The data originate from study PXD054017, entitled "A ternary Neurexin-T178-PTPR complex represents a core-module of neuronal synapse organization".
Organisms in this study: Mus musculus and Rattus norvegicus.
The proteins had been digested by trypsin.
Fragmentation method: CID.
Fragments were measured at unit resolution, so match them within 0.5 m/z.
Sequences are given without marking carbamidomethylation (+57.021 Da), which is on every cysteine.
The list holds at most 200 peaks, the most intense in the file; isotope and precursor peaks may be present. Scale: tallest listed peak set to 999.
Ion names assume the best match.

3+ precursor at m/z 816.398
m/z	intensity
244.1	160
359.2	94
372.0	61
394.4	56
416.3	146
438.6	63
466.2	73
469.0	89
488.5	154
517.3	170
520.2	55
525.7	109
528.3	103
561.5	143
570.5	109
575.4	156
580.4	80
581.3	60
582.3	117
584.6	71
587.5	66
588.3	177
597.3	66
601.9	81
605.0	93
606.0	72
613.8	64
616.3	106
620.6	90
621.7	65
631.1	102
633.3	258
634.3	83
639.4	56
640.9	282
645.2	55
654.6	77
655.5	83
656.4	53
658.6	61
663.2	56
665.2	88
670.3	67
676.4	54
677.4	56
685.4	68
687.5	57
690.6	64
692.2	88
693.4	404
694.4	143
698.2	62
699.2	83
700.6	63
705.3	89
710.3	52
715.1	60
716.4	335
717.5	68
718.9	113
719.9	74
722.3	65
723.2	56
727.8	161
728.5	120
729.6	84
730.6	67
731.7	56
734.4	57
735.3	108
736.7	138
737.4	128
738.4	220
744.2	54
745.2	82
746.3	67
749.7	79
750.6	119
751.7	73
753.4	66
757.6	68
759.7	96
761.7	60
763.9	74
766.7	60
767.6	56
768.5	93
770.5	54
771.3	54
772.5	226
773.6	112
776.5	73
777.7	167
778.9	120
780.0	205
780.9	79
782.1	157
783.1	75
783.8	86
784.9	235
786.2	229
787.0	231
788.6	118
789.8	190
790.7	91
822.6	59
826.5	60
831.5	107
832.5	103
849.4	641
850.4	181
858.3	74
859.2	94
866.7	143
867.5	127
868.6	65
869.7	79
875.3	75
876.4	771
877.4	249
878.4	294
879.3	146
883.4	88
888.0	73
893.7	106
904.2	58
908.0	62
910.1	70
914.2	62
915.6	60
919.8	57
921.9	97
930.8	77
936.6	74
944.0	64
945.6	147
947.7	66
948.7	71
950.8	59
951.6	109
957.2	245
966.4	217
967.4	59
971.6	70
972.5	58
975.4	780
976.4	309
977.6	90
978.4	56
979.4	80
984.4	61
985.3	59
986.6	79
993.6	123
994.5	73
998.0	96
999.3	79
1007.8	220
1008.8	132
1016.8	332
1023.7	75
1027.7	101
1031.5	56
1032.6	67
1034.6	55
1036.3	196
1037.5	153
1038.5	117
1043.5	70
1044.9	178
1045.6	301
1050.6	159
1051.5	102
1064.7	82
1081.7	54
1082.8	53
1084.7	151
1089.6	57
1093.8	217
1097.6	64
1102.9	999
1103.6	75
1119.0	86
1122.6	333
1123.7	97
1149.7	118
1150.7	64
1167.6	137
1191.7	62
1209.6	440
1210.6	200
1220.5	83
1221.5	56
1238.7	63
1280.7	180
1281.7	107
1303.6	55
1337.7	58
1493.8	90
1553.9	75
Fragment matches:
244.1	y2 +PK
359.2	y3 +D
416.3	y4 +G
517.3	y5 +T
588.3	y6 +A
716.4	y7 +Q
876.4	y8 +C
975.4	y9 +V
1122.6	y10 +F
1209.6	y11 +S
640.9	y12++ +A
718.9	y14++ +GV
1493.8	y15 +G
768.5	b7
1167.6	b12
1238.7	b13 +A
866.7	b17++
1016.8	b20++ +QAT
1044.9	b21++ +G
1102.9	b22++ +D
693.4	b6-H2O
849.4	b8-H2O
1050.6	b11-H2O
717.5	y7 13C
877.4	y8 13C
976.4	y9 13C
1123.7	y10 13C
1210.6	y11 13C
Putative peptide: EPKDQIGVSGGVASFVCQATGDPK
Confidence in the match: 99%
Calculated monoisotopic mass: 2446.1798 Da; Intensity explained: 32%; Cleavages seen: 14 of 23; Neutral mass: 2446.172 Da; Stretches of unproven order: E1-G7, V8-S9, G11-V12, P23-K24